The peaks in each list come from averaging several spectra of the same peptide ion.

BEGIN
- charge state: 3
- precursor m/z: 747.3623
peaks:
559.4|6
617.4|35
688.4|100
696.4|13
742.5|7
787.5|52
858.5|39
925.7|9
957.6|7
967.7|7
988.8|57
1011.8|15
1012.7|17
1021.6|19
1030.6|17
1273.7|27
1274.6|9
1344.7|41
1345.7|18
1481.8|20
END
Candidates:
#1 SLGALAM(ox)VHAENGDAVAEGQQR - 90%
Modified residues: oxidation on M7
Theoretical neutral mass: 2239.0651 Da
Fragment matches:
617.4,y5
688.4,y6
787.5,y7
858.5,y8
1030.6,y10
1273.7,y12
1344.7,y13
1481.8,y14
967.7,b10
1011.8,y20-H2O^2
742.5,b8-NH3
1274.6,y12+i
1345.7,y13+i

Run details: Sample organism: Zea mays. Fragmentation was done with HCD. Fragment tolerance: 0.5 m/z.